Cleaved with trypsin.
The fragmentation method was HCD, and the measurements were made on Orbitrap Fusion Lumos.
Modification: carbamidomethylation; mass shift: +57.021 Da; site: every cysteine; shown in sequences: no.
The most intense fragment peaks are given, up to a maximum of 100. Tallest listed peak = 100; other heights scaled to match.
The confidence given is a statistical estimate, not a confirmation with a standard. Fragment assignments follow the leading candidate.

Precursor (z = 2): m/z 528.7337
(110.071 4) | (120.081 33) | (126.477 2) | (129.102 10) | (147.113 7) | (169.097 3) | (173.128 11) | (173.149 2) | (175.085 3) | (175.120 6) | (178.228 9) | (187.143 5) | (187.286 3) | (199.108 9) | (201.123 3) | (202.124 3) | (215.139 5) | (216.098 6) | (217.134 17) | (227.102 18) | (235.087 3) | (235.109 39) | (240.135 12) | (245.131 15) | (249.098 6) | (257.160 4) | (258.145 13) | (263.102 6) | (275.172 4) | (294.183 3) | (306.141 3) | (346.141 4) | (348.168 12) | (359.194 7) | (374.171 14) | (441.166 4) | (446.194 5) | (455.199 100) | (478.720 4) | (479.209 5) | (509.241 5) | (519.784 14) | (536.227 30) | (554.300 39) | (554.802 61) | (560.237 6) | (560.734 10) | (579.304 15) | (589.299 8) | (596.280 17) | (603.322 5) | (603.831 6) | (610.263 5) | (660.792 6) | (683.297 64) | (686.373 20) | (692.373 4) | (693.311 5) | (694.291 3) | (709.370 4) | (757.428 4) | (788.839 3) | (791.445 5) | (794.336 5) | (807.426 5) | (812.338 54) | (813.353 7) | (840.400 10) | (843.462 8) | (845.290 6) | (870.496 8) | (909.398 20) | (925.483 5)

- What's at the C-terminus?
  Arginine, written R.

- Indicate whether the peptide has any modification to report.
  The answer is no.

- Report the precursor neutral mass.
  1055.453 Da [(m/z − 1.00728) × 2].

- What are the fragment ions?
  y8^2 455.199 | y6 683.297 | y7 812.338 | immonium F 120.081 | y5 536.227 | y8 909.398 | int. PE 227.102 | a2 217.134 | b2 245.131 | b3 374.171 | int. PE-CO 199.108 | y1 175.120 | y7-H2O 794.336 | y4 479.209 | y8-H2O^2 446.194

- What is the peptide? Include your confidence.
  FPEFGSCGR (0.99)

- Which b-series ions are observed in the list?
  b2 and b3.

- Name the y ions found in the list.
  y1, y4, y5, y6, y7 and y8.

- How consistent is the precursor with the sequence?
  That is an error of +3.2 ppm, since the calculated m/z is 528.7320.